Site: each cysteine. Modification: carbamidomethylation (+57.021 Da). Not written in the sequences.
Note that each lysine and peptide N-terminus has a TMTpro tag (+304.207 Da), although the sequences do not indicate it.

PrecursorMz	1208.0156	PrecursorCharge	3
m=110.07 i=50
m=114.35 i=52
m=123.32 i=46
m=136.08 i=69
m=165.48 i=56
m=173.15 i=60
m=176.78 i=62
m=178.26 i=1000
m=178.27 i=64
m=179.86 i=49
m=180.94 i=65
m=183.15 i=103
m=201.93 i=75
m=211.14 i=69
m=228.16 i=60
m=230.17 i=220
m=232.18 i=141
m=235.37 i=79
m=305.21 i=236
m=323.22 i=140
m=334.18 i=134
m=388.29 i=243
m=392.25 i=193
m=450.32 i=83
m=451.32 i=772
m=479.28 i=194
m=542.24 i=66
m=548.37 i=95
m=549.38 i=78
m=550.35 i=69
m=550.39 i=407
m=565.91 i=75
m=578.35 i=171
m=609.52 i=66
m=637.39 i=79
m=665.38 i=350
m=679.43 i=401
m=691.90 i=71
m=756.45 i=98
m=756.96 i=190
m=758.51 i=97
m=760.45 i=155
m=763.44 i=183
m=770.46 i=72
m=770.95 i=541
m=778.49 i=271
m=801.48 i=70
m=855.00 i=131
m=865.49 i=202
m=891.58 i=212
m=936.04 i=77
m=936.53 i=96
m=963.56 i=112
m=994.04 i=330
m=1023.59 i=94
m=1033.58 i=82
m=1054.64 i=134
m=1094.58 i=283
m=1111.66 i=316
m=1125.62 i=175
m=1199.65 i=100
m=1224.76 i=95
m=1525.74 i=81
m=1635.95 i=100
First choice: SSVSLSWGKPAYDGGSPIIGYLVEVK (99%)
Mods: only the fixed ones; Chemical formula: C149[13C]21H268N32[15N]6O47; Monoisotopic mass: 3621.0276 Da; Error: -0.7 ppm; Explained intensity: 61%; Backbone bonds with an ion: 18 of 25; Species: Mus musculus; Observed mass: 3621.025 Da; Order taken from the database: L5-S6, W7-K9, P10-A11, G14-S16, P17-I18
Identified fragments: y1 (451.32) | y2 (550.39) | y3 (679.43) | y4 (778.49) | y5 (891.58) | y6 (1054.64) | y7 (1111.66) | y8 (1224.76) | y13 (1635.95) | b1 (392.25) | b2 (479.28) | b3 (578.35) | b4 (665.38) | b6 (865.49) | b9(2+) (770.95) | b11(2+) (855.00) | b12(2+) (936.53) | b13(2+) (994.04) | b16(2+) (1094.58) | b18(2+) (1199.65) | b5-H2O (760.45) | b7-H2O (1033.58) | a3 (550.35) | a4 (637.39) | internal PI-CO (183.15) | internal PI (211.14) | internal IGY (334.18) | internal SWGK (763.44) | Y immonium (136.08) | whole tag (305.21)

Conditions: The sample analysed here came from Mus musculus. Recorded for this sample: material: heart. Enzymatic digestion was performed using trypsin. MS2 spectra: HCD, acquired on Orbitrap Fusion Lumos.